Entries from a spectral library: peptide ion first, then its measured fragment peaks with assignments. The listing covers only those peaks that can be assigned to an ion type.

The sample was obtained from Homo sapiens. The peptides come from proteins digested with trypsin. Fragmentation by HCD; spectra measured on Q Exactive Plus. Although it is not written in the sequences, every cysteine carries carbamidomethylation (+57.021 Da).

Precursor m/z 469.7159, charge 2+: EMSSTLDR
peak_mz=809.383 ab=4.8 annotation=y7+
peak_mz=678.340 ab=100.0 annotation=y6+
peak_mz=660.328 ab=8.1 annotation=y6-H2O+
peak_mz=591.309 ab=39.8 annotation=y5+
peak_mz=504.277 ab=44.5 annotation=y4+
peak_mz=403.229 ab=36.9 annotation=y3+
peak_mz=330.111 ab=11.3 annotation=b3-H2O+
peak_mz=290.145 ab=22.4 annotation=y2+
peak_mz=273.119 ab=9.5 annotation=y2-NH3+
peak_mz=261.090 ab=4.2 annotation=b2+
peak_mz=243.637 ab=4.3 annotation=y4-H2O++
peak_mz=243.079 ab=14.4 annotation=b2-H2O+
peak_mz=233.095 ab=36.0 annotation=a2+
peak_mz=215.139 ab=10.6 annotation=internal-TL
peak_mz=189.087 ab=22.7 annotation=internal-ST
peak_mz=187.144 ab=15.0 annotation=internal-TL-CO
peak_mz=175.119 ab=60.2 annotation=y1+
peak_mz=175.071 ab=5.0 annotation=internal-SS
peak_mz=171.076 ab=12.1 annotation=internal-ST-H2O
peak_mz=158.092 ab=7.7 annotation=y1-NH3+
peak_mz=157.061 ab=6.2 annotation=internal-SS-H2O
peak_mz=147.076 ab=11.3 annotation=internal-SS-CO
peak_mz=112.087 ab=4.9 annotation=immonium R-NH3
peak_mz=104.053 ab=8.3 annotation=immonium M
peak_mz=102.055 ab=18.0 annotation=a1+
Confidence in the match: almost certain, 99%

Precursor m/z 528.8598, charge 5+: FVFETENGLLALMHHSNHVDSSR
peak_mz=1038.469 ab=12.6 annotation=y9+
peak_mz=901.413 ab=15.2 annotation=y8+
peak_mz=802.389 ab=11.3 annotation=y14++
peak_mz=745.848 ab=23.8 annotation=y13++
peak_mz=710.329 ab=15.3 annotation=y12++
peak_mz=653.789 ab=13.5 annotation=y11++
peak_mz=588.266 ab=20.5 annotation=y10++
peak_mz=563.275 ab=11.4 annotation=y5+
peak_mz=535.263 ab=12.6 annotation=y14+++
peak_mz=519.738 ab=19.9 annotation=y9++
peak_mz=497.568 ab=14.8 annotation=y13+++
peak_mz=473.888 ab=7.3 annotation=y12+++
peak_mz=464.209 ab=24.6 annotation=y4+
peak_mz=436.192 ab=5.8 annotation=y11+++
peak_mz=349.183 ab=17.8 annotation=y3+
peak_mz=298.212 ab=5.2 annotation=internal-LLA
peak_mz=285.157 ab=5.7 annotation=internal-NGL
peak_mz=277.118 ab=13.5 annotation=internal-FE
peak_mz=249.123 ab=15.8 annotation=internal-FE-CO
peak_mz=247.144 ab=16.9 annotation=b2+
peak_mz=231.096 ab=5.6 annotation=internal-ET
peak_mz=227.175 ab=9.1 annotation=internal-LL
peak_mz=219.149 ab=44.2 annotation=a2+
peak_mz=199.180 ab=13.0 annotation=internal-LL-CO
peak_mz=185.128 ab=12.3 annotation=internal-LA
peak_mz=175.119 ab=10.9 annotation=y1+
peak_mz=172.071 ab=6.2 annotation=internal-NG
peak_mz=157.134 ab=15.9 annotation=internal-LA-CO
peak_mz=120.081 ab=100.0 annotation=immonium F
peak_mz=110.071 ab=28.4 annotation=immonium H
peak_mz=102.055 ab=21.8 annotation=immonium E
Confidence in the match: almost certain, 99%

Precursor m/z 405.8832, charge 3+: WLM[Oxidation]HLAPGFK
peak_mz=769.434 ab=20.4 annotation=y7+
peak_mz=632.377 ab=25.2 annotation=y6+
peak_mz=519.292 ab=46.1 annotation=y5+
peak_mz=515.281 ab=6.4 annotation=y9++
peak_mz=483.280 ab=12.2 annotation=y9-CH4SO++
peak_mz=458.737 ab=9.1 annotation=y8++
peak_mz=448.255 ab=100.0 annotation=y4+
peak_mz=430.244 ab=7.3 annotation=y4-H2O+
peak_mz=426.742 ab=10.2 annotation=y8-CH4SO++
peak_mz=398.184 ab=12.8 annotation=internal-LM[Oxidation]H
peak_mz=385.221 ab=33.5 annotation=y7++
peak_mz=351.202 ab=22.8 annotation=y3+
peak_mz=322.186 ab=6.6 annotation=internal-HLA
peak_mz=302.150 ab=15.8 annotation=internal-PGF
peak_mz=294.181 ab=23.8 annotation=y2+
peak_mz=285.101 ab=8.4 annotation=internal-M[Oxidation]H
peak_mz=276.170 ab=5.9 annotation=y2-H2O+
peak_mz=272.175 ab=11.2 annotation=a2+
peak_mz=251.150 ab=11.3 annotation=internal-HL
peak_mz=224.631 ab=13.0 annotation=y4++
peak_mz=223.155 ab=7.6 annotation=internal-HL-CO
peak_mz=159.091 ab=93.2 annotation=immonium W
peak_mz=155.081 ab=23.7 annotation=internal-PG
peak_mz=147.113 ab=46.4 annotation=y1+
peak_mz=130.086 ab=34.5 annotation=y1-NH3+
peak_mz=129.102 ab=48.5 annotation=y1-H2O+
peak_mz=120.081 ab=63.4 annotation=immonium F
peak_mz=110.071 ab=37.6 annotation=immonium H
Confidence in the match: almost certain, 99%

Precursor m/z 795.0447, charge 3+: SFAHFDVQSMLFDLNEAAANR
peak_mz=1263.581 ab=16.8 annotation=b11+
peak_mz=1233.616 ab=20.1 annotation=y11+
peak_mz=1150.497 ab=31.9 annotation=b10+
peak_mz=1132.484 ab=33.1 annotation=b10-H2O+
peak_mz=1120.536 ab=71.1 annotation=y10+
peak_mz=1103.513 ab=20.7 annotation=y10-NH3+
peak_mz=1019.457 ab=41.6 annotation=b9+
peak_mz=1001.445 ab=54.3 annotation=b9-H2O+
peak_mz=973.469 ab=75.1 annotation=y9+
peak_mz=956.439 ab=19.5 annotation=y9-NH3+
peak_mz=932.420 ab=31.2 annotation=b8+
peak_mz=858.442 ab=55.7 annotation=y8+
peak_mz=841.419 ab=11.1 annotation=y8-NH3+
peak_mz=804.365 ab=46.4 annotation=b7+
peak_mz=786.354 ab=9.4 annotation=b7-H2O+
peak_mz=776.368 ab=11.6 annotation=a7+
peak_mz=745.358 ab=100.0 annotation=y7+
peak_mz=728.330 ab=17.6 annotation=y7-NH3+
peak_mz=726.350 ab=9.8 annotation=y13++
peak_mz=705.298 ab=32.7 annotation=b6+
peak_mz=631.315 ab=44.5 annotation=y6+
peak_mz=613.302 ab=7.7 annotation=y6-H2O+
peak_mz=590.272 ab=18.5 annotation=b5+
peak_mz=566.749 ab=8.5 annotation=b10-H2O++
peak_mz=510.232 ab=27.0 annotation=b9++
peak_mz=502.274 ab=77.3 annotation=y5+
peak_mz=501.227 ab=31.9 annotation=b9-H2O++
peak_mz=466.719 ab=9.8 annotation=b8++
peak_mz=443.202 ab=18.3 annotation=b4+
peak_mz=431.236 ab=52.1 annotation=y4+
peak_mz=415.207 ab=10.9 annotation=a4+
peak_mz=376.187 ab=21.6 annotation=internal-LFD
peak_mz=360.199 ab=37.4 annotation=y3+
peak_mz=289.161 ab=18.4 annotation=y2+
peak_mz=272.135 ab=10.2 annotation=y2-NH3+
peak_mz=263.103 ab=15.9 annotation=internal-FD
peak_mz=261.159 ab=8.1 annotation=internal-LF
peak_mz=244.092 ab=10.6 annotation=internal-NE
peak_mz=235.107 ab=8.6 annotation=b2+
peak_mz=233.165 ab=14.1 annotation=internal-LF-CO
peak_mz=228.134 ab=14.4 annotation=internal-VQ
peak_mz=219.080 ab=11.7 annotation=internal-SM
peak_mz=207.112 ab=8.2 annotation=a2+
peak_mz=175.119 ab=46.5 annotation=y1+
peak_mz=120.081 ab=84.5 annotation=immonium F
peak_mz=110.071 ab=37.5 annotation=immonium H
peak_mz=104.053 ab=50.0 annotation=immonium M
peak_mz=101.071 ab=24.0 annotation=immonium Q
Confidence in the match: almost certain, 99%